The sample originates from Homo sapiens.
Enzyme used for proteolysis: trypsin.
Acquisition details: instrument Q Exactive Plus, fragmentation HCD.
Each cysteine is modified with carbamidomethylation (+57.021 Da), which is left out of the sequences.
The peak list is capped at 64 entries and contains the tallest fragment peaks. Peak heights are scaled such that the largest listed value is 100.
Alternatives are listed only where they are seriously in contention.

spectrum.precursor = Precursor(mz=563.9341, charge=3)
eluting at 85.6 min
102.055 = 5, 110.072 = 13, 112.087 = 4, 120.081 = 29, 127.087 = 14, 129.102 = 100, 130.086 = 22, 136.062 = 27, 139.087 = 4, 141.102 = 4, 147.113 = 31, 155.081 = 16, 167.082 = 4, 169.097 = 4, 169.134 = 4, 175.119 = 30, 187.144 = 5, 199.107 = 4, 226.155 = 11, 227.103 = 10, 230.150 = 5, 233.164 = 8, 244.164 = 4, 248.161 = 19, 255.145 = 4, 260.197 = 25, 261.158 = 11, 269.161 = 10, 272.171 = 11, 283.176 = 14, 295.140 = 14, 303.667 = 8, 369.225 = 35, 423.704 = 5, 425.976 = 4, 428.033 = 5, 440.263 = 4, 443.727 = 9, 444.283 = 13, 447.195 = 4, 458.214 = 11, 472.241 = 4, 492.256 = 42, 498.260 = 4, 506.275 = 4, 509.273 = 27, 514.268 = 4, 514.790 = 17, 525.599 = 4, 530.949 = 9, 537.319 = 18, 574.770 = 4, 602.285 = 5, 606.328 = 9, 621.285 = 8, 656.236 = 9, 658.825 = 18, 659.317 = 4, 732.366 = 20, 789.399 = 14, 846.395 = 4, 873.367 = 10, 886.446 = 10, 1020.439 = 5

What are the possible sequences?
* KFLMECRNS(+79.97)PVTK [0.99]

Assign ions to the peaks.
102.055: imm E | 112.087: imm R-NH3 | 120.081: imm F | 129.102: y1-H2O+ | 130.086: y1-NH3+ | 147.113: y1+ | 230.150: y2-H2O+ | 248.161: y2+ | 444.283: y4+ | 472.241: y8-H3PO4++ | 574.770: b9-H3PO4++ | 602.285: y10-H3PO4++ | 658.825: y11-H3PO4++ | 732.366: y12-H3PO4++

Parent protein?
Eukaryotic translation initiation factor 4E-binding protein 1 (EIF4EBP1, Q13541), residues 57 to 69.

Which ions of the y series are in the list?
y1, y2 and y4.

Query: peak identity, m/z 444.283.
m/z 444.283 is assigned as y4+, that is, the last 4 residues (PVTK), charge 1+.

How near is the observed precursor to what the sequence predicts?
The error is +1.5 ppm relative to the theoretical m/z of 563.9333.